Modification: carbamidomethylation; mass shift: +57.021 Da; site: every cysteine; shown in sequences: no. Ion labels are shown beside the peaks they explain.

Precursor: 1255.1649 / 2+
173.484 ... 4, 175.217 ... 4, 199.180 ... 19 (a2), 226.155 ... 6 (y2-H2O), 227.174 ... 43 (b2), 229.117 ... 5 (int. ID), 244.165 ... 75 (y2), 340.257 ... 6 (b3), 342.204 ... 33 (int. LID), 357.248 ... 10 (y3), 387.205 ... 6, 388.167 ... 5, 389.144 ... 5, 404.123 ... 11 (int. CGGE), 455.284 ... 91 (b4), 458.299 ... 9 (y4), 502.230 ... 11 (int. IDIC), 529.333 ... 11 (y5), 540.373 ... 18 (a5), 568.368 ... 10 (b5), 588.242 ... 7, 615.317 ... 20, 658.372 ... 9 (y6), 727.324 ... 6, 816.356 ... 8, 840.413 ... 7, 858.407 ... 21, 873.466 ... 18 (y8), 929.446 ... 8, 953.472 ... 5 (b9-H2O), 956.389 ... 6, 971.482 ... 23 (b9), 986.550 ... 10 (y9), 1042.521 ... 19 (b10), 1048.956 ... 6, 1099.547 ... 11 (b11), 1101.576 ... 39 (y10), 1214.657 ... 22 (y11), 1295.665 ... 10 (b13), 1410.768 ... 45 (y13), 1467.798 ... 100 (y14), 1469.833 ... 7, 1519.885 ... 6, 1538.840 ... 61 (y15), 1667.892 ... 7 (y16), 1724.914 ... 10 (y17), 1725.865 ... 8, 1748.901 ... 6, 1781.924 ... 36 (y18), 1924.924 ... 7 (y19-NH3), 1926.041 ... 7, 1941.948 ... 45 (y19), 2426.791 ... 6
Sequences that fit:
1. LLIDICGGEAGPVIDITNEATLPK [firm]
PTMs: only the fixed ones
Formula: C110H185N27O37S
Theoretical neutral mass: 2508.3145 Da
From protein: Phenylalanine--tRNA ligase beta subunit (pheT, Q8XE32)
Location: 379-402
Species: Escherichia coli

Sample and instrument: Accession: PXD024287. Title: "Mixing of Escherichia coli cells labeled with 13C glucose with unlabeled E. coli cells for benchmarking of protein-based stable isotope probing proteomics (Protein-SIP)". Organism(s): Escherichia coli. SDT lysis at 95 °C, FASP tryptic digestion; 400 ng peptides on a C18 precolumn and 50 cm PepMap C18 EASY-Spray column, 140 min gradient, Q Exactive Plus, MS1 resolution 70,000. Sample conditions: strain: K-12; material: cell pellet; medium: M9 minimal medium with glucose. Proteolysis: trypsin. The measurements used Q Exactive Plus as the mass spectrometer and HCD for fragmentation.